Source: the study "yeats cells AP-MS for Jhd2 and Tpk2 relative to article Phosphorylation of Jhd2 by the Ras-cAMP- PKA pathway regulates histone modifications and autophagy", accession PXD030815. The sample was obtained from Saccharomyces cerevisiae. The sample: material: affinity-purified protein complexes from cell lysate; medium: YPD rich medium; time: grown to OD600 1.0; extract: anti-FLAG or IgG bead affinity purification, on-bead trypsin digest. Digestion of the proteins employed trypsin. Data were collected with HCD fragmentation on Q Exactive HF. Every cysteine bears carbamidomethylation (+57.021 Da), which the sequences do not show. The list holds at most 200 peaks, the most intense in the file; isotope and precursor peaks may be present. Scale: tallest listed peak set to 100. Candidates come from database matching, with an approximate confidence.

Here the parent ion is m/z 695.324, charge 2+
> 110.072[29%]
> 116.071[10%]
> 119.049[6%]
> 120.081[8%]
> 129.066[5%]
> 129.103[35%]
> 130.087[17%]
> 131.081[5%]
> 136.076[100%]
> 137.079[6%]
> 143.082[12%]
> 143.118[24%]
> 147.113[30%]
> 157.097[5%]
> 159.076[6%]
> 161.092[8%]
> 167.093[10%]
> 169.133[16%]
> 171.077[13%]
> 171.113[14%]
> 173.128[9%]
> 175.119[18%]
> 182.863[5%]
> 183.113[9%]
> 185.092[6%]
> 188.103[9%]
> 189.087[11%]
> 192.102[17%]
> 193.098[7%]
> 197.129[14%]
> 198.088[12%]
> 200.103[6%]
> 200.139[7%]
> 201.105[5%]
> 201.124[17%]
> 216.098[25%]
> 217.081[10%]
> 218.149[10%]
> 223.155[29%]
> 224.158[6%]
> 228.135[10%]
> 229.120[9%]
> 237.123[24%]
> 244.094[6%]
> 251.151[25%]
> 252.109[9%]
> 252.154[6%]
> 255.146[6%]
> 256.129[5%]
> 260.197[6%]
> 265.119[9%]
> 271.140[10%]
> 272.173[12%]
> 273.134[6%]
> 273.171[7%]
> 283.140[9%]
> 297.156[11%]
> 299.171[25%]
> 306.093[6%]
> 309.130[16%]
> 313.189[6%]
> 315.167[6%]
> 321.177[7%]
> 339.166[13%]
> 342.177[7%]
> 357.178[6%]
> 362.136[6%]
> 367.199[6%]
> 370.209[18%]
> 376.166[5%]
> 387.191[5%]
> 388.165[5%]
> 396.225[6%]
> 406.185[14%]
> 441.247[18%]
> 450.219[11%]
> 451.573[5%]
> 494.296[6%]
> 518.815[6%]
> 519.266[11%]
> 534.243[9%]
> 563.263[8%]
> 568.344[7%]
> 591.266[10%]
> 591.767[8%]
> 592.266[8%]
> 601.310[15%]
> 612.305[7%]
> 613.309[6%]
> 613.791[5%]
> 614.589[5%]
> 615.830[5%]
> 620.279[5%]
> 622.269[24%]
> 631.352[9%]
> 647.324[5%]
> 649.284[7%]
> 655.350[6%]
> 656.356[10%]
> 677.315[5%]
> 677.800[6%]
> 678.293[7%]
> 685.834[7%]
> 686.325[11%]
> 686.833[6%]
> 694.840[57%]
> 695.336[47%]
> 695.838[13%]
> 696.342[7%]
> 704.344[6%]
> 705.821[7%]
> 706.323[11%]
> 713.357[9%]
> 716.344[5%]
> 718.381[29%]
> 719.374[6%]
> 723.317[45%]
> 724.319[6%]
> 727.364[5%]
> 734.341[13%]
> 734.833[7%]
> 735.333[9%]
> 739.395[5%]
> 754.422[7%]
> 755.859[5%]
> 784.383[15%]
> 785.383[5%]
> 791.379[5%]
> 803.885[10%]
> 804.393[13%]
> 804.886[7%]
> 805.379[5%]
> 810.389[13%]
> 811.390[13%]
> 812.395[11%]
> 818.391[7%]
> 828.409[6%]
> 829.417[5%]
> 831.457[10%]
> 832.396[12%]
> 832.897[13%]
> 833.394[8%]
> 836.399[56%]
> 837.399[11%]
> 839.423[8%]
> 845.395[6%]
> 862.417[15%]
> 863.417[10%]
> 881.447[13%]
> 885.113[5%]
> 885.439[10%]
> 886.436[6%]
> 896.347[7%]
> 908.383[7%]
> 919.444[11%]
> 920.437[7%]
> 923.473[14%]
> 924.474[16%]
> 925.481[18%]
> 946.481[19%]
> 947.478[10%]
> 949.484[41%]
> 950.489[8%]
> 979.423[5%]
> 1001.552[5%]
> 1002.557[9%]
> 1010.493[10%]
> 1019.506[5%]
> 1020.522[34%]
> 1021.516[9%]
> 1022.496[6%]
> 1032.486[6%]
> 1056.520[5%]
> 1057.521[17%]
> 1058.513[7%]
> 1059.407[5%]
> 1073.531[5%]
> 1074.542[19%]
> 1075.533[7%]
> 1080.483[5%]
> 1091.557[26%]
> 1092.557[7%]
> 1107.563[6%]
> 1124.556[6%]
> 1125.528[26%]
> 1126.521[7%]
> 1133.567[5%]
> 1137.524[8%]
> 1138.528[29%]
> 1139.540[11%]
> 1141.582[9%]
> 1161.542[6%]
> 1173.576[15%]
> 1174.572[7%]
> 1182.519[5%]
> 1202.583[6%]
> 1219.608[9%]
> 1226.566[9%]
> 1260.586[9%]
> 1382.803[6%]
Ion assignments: y1 (147.113), y2 (218.149), y4 (494.296), y5 (631.352), y6 (718.381), y7 (881.447), y8 (1010.493), y9 (1125.528), y9^2 (563.263), y10 (1226.566), y10^2 (613.791), b2 (265.119), b7 (896.347), b8 (1059.407), b10^2 (622.269), y1-H2O (129.103), y1-NH3 (130.087), y2-H2O (200.139), y2-NH3 (201.124), b3-H2O (362.136), a2 (237.123), p-H2O^2 (686.325), immonium H (110.072), immonium Y (136.076), immonium Y M+1 (137.079)
Proposed peptide: YTDEYSHYLAK [highly likely, 90%]
Molecular formula: C64H88N14O21; Intensity explained: 20%; Bonds covered: 10 of 10; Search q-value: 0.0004; Neutral mass: 1388.633 Da; Cleavage: one end was not made by the enzyme; Stretches of unproven order: none